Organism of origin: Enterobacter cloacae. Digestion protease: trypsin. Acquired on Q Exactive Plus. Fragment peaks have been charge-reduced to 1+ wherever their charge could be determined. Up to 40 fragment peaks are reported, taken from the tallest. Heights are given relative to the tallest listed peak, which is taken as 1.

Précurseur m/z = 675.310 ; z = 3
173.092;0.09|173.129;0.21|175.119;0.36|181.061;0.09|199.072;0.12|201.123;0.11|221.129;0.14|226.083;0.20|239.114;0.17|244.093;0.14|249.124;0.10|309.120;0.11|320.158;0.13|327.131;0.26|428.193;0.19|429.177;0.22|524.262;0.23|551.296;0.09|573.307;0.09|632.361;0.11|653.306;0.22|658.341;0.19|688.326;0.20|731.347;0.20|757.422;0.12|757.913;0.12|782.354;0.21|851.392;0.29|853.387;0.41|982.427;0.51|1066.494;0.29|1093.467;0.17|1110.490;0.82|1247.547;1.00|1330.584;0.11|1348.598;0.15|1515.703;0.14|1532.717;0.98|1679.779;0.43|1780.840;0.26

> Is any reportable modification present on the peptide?
No, none.

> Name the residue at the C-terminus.
Arginine, symbol R.

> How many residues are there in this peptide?
The peptide has 16 residues.

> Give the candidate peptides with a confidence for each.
{"ENTFALTHQEAEEWYR": 0.99}

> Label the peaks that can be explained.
[(1247.547, "y9"), (1532.717, "y12"), (1110.490, "y8"), (982.427, "y7"), (1679.779, "y13"), (853.387, "y6"), (175.119, "y1"), (1780.840, "y14"), (327.131, "b3-18"), (524.262, "y3"), (653.306, "y4"), (782.354, "y5"), (731.347, "y11(2+)"), (226.083, "b2-18"), (1093.467, "y8-17"), (239.114, "internal-TH"), (1348.598, "y10"), (1515.703, "y12-17"), (221.129, "internal-TF-28"), (244.093, "b2"), (320.158, "internal-TFA"), (1330.584, "y10-18"), (249.124, "internal-TF")]

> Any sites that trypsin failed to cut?
Missed cleavages: none.